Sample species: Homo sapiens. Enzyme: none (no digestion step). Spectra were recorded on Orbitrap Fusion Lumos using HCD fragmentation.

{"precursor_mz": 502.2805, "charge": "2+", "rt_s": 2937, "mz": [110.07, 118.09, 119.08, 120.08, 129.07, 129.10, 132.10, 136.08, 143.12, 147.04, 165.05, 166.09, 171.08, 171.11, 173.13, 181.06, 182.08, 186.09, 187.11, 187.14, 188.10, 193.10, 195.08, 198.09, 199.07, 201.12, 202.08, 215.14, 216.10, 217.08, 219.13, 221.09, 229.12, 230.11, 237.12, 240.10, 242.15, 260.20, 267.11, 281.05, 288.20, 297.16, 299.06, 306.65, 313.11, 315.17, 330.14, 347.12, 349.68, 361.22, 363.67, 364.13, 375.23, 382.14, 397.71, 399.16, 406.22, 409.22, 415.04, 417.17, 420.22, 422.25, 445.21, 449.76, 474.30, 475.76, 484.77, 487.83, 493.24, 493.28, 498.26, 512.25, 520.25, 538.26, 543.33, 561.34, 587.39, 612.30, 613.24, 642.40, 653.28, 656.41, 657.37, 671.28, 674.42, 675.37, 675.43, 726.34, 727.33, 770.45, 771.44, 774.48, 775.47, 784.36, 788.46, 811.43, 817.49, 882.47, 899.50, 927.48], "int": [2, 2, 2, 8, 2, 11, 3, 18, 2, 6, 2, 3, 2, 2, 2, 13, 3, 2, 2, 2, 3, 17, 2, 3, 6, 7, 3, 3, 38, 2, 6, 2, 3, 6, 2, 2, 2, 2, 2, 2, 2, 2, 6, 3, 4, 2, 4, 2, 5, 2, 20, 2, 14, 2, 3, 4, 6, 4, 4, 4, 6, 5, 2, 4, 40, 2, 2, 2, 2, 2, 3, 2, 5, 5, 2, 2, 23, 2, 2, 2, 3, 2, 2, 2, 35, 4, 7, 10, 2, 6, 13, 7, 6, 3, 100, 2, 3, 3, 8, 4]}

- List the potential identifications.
  SQNSIVSRI
Confidence: 0.99

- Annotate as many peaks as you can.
  132.10 y1, 173.13 int SI-CO, 187.11 int VS, 188.10 a2, 198.09 b2-H2O, 199.07 b2-NH3, 201.12 int SI, 202.08 int NS, 216.10 b2, 288.20 y2, 297.16 int NSI-H2O, 313.11 b3-NH3, 315.17 int NSI, 330.14 b3, 375.23 y3, 399.16 b4-H2O, 417.17 b4, 449.76 y8-H2O 2+, 474.30 y4, 512.25 b5-H2O, 587.39 y5, 612.30 b6-NH3, 656.41 y6-H2O, 674.42 y6, 770.45 y7-H2O, 771.44 y7-NH3, 788.46 y7, 899.50 y8-NH3

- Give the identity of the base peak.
  Ion y7 is the peak at m/z 788.46: the last 7 residues (NSIVSRI), charge 1+.

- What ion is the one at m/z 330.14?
  The ion observed at m/z 330.14 is b3. It represents the first 3 residues (SQN), charge 1+.

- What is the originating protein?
  SH3 domain-containing protein 19 (SH3D19, Q5HYK7), residues 9 to 17.